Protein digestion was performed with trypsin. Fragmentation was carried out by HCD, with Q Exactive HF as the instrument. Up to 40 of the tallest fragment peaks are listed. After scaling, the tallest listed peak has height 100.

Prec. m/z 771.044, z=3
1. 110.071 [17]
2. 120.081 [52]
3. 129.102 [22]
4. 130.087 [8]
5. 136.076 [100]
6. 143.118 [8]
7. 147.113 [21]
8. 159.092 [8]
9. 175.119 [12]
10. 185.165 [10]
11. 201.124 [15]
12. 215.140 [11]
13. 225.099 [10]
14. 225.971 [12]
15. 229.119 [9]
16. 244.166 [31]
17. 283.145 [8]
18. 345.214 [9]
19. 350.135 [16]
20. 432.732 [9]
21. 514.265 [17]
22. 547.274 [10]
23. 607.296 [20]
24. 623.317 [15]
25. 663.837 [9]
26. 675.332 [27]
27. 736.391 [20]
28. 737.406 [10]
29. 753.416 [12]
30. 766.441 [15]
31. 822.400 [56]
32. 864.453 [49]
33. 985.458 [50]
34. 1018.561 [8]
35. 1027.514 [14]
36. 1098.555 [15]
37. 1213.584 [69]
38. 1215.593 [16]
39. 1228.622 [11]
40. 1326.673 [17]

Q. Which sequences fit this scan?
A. SAVDHILQYADLYFQDSTPK
Confidence in the match: 99%
Runners-up: none

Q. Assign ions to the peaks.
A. 147.113 (y1 +K), 244.166 (y2 +P), 345.214 (y3 +T), 547.274 (y5 +DS), 675.332 (y6 +Q), 822.400 (y7 +F), 985.458 (y8 +Y), 623.317 (b6), 736.391 (b7 +L), 864.453 (b8 +Q), 432.732 (b8^2+), 1027.514 (b9 +Y), 514.265 (b9^2+), 1098.555 (b10 +A), 1213.584 (b11 +D), 607.296 (b11^2+), 1326.673 (b12 +L), 663.837 (b12^2+), 129.102 (y1-18), 130.087 (y1-17), 201.124 (int. DL-28), 229.119 (int. DL), 350.135 (int. YAD), 110.071 (immonium H), 120.081 (immonium F), 136.076 (immonium Y)

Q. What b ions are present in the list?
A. b6, b7, b8, b9, b10, b11 and b12.

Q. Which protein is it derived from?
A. G domain-containing protein (F2P81_005484, A0A6A4TIS5), residues 514 to 533 (not unique: other genes encoding it, 2).